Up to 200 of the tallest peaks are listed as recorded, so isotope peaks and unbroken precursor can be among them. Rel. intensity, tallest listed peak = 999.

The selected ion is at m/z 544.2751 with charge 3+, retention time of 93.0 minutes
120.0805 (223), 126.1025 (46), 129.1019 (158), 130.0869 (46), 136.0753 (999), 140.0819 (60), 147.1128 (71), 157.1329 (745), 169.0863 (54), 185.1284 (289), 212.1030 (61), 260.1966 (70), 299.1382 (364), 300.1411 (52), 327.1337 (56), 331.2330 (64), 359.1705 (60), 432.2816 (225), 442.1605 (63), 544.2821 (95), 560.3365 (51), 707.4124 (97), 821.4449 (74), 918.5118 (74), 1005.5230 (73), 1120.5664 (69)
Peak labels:
mz,ion
120.0805,immonium F
129.1019,y1-18
130.0869,y1-17
136.0753,immonium Y
147.1128,y1
157.1329,a2
185.1284,b2
212.1030,int. PN
260.1966,y2
299.1382,int. YY-28
300.1411,int. YY-28 13C
327.1337,int. YY
331.2330,y3
359.1705,int. PNF
432.2816,y4
442.1605,int. YYD
560.3365,y5
707.4124,y6
821.4449,y7
918.5118,y8
1005.5230,y9
1120.5664,y10
Ranked matches:
1) AIYYDSPNFQTALK (0.99)
Mods: none
Molecular formula: C76H111N17O23
Error: -0.2 ppm
Backbone bonds with an ion: 11 of 13
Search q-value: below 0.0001
Organism: Chlamydomonas reinhardtii
Neutral mass: 1629.803 Da
Residues whose order the peaks leave open: A1-I2

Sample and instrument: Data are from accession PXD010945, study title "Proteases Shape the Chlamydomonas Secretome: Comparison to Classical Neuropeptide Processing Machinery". Organism(s): Chlamydomonas reinhardtii. Recorded for this sample: material: soluble secretome of mating gametes; extract: SDS-PAGE gel slice, tryptic digest. Digest: trypsin. Instrument of acquisition: Orbitrap Fusion.